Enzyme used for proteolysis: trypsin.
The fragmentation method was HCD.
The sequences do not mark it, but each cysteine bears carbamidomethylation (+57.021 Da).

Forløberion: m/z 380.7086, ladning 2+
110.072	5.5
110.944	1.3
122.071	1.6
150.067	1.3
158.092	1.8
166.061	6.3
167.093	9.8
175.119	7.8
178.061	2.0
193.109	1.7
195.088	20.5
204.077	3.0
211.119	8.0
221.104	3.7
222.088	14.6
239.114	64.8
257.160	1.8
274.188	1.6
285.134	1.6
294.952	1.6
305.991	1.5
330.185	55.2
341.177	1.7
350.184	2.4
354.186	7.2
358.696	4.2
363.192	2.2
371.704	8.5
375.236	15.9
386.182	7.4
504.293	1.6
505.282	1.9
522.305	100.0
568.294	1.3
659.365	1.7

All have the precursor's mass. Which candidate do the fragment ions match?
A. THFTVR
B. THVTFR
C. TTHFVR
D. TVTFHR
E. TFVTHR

A: THFTVR.

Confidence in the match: near certain, 99%
Explained peaks:
| m/z | ion |
|---|---|
| 522.31 | y4 |
| 239.11 | b2 |
| 330.19 | y5++ |
| 375.24 | y3 |
| 371.70 | parent-H2O++ |
| 211.12 | a2 |
| 175.12 | y1 |
| 386.18 | b3 |
| 110.07 | immonium H |
| 221.10 | b2-H2O |
| 505.28 | y4-NH3 |
| 158.09 | y1-NH3 |
| 257.16 | y2-NH3 |
| 659.37 | y5 |
| 504.29 | y4-H2O |
| 285.13 | internal HF |
| 274.19 | y2 |
| 568.29 | b5-H2O |